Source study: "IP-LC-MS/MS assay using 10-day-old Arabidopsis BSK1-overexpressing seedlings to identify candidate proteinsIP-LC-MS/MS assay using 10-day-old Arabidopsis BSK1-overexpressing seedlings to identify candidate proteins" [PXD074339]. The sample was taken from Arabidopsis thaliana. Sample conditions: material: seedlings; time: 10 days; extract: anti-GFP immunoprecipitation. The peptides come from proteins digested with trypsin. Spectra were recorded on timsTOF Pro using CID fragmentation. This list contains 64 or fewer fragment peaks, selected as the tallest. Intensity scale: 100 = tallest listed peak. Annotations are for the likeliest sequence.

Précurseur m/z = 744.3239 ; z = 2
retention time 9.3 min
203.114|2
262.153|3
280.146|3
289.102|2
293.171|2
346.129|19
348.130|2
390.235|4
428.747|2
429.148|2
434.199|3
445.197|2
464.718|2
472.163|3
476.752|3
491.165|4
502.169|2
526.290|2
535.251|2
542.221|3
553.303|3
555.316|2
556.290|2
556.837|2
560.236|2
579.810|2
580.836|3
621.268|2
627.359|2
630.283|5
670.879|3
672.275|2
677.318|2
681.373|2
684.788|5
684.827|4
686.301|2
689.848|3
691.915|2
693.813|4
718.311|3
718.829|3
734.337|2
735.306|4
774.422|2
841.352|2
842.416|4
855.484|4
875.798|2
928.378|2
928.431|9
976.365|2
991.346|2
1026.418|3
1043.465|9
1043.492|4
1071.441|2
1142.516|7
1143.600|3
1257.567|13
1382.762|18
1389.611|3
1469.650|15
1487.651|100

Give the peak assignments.
m/z 390.235: y(3) +KDK
m/z 553.303: y(4) +Y
m/z 681.373: y(5) +Q
m/z 928.431: y(7) +SC(+57.02)
m/z 464.718: y(7)++
m/z 1043.465: y(8) +D
m/z 1142.516: y(9) +V
m/z 1257.567: y(10) +D
m/z 693.813: y(11)++ +E
m/z 346.129: b(3) +TED
m/z 445.197: b(4) +V
m/z 560.236: b(5) +D
m/z 1026.418: y(8)-NH3
m/z 684.788: y(11)-H2O++
m/z 542.221: b(5)-H2O
m/z 735.306: precursor-H2O++
m/z 1487.651: precursor

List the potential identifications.
TEDVDSC(+57.02)QYKDK
Assignment confidence: secure, 99%